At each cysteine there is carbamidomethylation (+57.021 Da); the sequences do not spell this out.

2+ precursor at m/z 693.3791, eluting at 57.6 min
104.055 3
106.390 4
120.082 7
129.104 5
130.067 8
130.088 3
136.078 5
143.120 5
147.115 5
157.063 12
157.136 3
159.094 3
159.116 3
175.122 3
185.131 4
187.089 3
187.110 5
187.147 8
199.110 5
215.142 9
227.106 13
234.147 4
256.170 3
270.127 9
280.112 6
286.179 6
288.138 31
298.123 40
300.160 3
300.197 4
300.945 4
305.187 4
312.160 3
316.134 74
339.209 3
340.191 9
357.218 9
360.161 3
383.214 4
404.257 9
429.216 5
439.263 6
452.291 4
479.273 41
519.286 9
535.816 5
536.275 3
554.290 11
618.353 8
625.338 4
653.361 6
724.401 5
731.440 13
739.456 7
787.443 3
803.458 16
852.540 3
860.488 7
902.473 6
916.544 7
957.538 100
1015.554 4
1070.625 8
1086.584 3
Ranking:
  EWIPELVDVASK - high, 99%
PTMs: none | Molecular formula: C64H100N14O20 | Precursor error: +14.3 ppm | Share of listed intensity explained: 69% | Cleavages seen: 10 of 11 | Precursor neutral mass: 1384.744 Da
Fragment matches:
104.055 3 ?
106.390 4 ?
120.082 7 ?
129.104 5 y1-H2O
130.067 8 ?
130.088 3 y1-NH3
136.078 5 ?
143.120 5 ?
147.115 5 y1
157.063 12 ?
157.136 3 ?
159.094 3 immonium W
159.116 3 ?
175.122 3 ?
185.131 4 ?
187.089 3 ?
187.110 5 ?
187.147 8 ?
199.110 5 PE-CO internal
215.142 9 ?
227.106 13 PE internal
234.147 4 y2
256.170 3 ?
270.127 9 ?
280.112 6 ?
286.179 6 ?
288.138 31 a2
298.123 40 b2-H2O
300.160 3 ?
300.197 4 ?
300.945 4 ?
305.187 4 y3
312.160 3 ?
316.134 74 b2
339.209 3 ?
340.191 9 IPE internal
357.218 9 y7-H2O^2
360.161 3 ?
383.214 4 ?
404.257 9 y4
429.216 5 b3
439.263 6 PELV internal
452.291 4 ?
479.273 41 y9^2
519.286 9 y5
535.816 5 y10^2
536.275 3 ?
554.290 11 PELVD internal
618.353 8 y6
625.338 4 ?
653.361 6 PELVDV internal
724.401 5 ?
731.440 13 y7
739.456 7 ?
787.443 3 ?
803.458 16 ?
852.540 3 ?
860.488 7 y8
902.473 6 ?
916.544 7 ?
957.538 100 y9
1015.554 4 ?
1070.625 8 y10
1086.584 3 ?
Further peaks fit a co-eluting peptide: SVLALDLDDVAVR [z=2] - y1 175.122, b2 187.110, b3 300.197, y7 787.443, y8 902.473, y9 1015.554

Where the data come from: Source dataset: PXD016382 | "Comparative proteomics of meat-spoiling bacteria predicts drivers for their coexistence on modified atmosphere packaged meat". Conditions of this sample: material: bacterial cells; medium: meat simulation medium; time: exponential growth phase. Digestion protease: trypsin. Fragmentation: HCD; instrument: Q Exactive HF-X.